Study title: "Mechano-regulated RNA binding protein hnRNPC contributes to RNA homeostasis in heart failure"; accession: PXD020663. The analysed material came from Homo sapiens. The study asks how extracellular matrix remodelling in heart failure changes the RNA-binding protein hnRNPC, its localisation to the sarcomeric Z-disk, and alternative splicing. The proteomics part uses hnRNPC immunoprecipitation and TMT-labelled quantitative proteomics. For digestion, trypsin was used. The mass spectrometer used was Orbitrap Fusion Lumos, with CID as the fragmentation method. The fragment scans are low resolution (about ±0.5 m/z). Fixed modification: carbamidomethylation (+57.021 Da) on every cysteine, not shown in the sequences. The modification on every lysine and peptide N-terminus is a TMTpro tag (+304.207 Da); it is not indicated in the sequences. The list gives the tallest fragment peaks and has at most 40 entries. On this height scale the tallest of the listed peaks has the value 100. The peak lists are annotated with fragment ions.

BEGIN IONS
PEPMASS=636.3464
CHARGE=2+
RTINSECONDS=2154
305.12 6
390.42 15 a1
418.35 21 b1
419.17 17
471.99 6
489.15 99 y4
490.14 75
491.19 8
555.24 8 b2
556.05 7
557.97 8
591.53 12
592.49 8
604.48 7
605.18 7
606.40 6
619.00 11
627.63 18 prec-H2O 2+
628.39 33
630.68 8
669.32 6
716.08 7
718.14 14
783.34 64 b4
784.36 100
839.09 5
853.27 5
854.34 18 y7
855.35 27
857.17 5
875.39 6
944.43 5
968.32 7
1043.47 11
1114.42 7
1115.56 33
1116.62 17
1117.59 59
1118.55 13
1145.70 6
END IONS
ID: IHLDCPGR
Confidence in the match: 95%
Alternative assignments: none
Modified residues: only the fixed ones | Theoretical neutral mass: 1270.6777 Da | Precursor mass error: +0.4 ppm | Explained intensity: 31% | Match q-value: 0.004 | Source protein: Myosin-binding protein C, cardiac-type (MYBPC3, Q14896) | Protein positions: 647-654 | Taxon: Homo sapiens | Precursor neutral mass: 1270.678 Da